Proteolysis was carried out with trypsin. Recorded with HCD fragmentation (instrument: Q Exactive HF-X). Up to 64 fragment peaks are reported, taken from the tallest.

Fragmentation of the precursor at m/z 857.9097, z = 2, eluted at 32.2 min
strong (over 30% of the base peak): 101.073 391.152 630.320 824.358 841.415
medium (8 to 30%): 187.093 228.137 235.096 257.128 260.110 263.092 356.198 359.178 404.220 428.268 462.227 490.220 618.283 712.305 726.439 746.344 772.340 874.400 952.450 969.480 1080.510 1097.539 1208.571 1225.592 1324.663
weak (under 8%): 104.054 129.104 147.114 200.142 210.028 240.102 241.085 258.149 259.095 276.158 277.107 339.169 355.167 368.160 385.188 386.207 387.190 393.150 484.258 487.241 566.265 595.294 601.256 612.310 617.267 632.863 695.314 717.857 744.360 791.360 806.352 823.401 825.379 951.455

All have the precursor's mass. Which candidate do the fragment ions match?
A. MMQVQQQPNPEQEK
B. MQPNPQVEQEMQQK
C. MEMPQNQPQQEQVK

Select A (MMQVQQQPNPEQEK). Matching b and y ions: 16 for A, 3 for B and 1 for C.

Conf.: 0.99
Peak labels: y7 (841.415) | b3 (391.152) | y5 (630.320) | immonium Q (101.073) | b4 (490.220) | y8-NH3 (952.450) | a2 (235.096) | y10-NH3 (1208.571) | y10 (1225.592) | y11 (1324.663) | y9-NH3 (1080.510) | y9 (1097.539) | b2 (263.092) | internal-MQ (260.110) | internal-QV (228.137) | internal-QVQ (356.198) | b7 (874.400) | b5 (618.283) | internal-QQ (257.128) | a4 (462.227) | internal-MQV (359.178) | y8 (969.480) | y3 (404.220) | b6 (746.344) | y2 (276.158) | y12-H2O^2+ (717.857) | y6 (744.360) | y8-H2O (951.455) | internal-QV-CO (200.142) | y1 (147.114) | y3-NH3 (387.190) | immonium M (104.054) | y2-H2O (258.149) | internal-QQQ (385.188) | y3-H2O (386.207) | y5-H2O (612.310) | internal-PEQ (355.167) | internal-MQVQ (487.241) | y7-H2O (823.401) | internal-PNPEQ (566.265) | internal-QVQQ (484.258) | y1-H2O (129.104) | b5-NH3 (601.256)